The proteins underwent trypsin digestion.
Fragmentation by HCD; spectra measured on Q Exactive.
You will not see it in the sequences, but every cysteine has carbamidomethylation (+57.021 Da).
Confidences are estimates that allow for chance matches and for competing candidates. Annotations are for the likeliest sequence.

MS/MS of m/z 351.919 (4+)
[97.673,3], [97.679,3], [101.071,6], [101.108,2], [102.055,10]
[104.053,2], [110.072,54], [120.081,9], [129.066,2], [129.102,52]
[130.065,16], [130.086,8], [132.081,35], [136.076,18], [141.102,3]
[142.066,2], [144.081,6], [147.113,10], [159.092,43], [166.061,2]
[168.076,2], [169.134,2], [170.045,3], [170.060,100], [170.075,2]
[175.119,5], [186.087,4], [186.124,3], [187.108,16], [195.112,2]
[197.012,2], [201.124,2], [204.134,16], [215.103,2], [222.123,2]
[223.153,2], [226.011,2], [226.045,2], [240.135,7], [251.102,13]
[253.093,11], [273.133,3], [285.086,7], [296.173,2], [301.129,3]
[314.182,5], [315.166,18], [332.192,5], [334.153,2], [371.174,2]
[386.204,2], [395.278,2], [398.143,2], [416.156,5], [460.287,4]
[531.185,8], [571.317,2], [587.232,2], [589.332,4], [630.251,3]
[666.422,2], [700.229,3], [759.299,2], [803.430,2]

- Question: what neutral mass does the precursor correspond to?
  1403.647 Da, which is the difference m/z − 1.00728 multiplied by 4.

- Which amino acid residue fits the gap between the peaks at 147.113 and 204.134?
  The peaks are 57.021 apart, matching glycine (G) with residue mass 57.021.

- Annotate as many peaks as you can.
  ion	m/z
immonium Q	101.071
immonium K	101.108
immonium E	102.055
immonium H	110.072
y1-H2O+	129.102
y1-NH3+	130.086
immonium Y	136.076
y1+	147.113
immonium W	159.092
y2-H2O+	186.124
y2-NH3+	187.108
y2+	204.134
y3-H2O+	314.182
y3-NH3+	315.166
y3+	332.192
int. EKQ	386.204
int. DYH	416.156
y4+	460.287
int. DYHD	531.185
y5-H2O+	571.317
y5+	589.332
y7+	803.430

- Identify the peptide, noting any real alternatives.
  WDYHDVEKQGK (prob. 0.99)

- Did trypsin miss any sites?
  1, namely after K8.

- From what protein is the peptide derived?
  Uncharacterized protein (LtaPh_2409100, A0A640KI98, Leishmania tarentolae), residues 794 to 804.

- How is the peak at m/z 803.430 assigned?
  m/z 803.430 is identified as y7+, representing the last 7 residues (DVEKQGK), charge 1+.

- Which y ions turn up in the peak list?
  y1, y2, y3, y4, y5 and y7.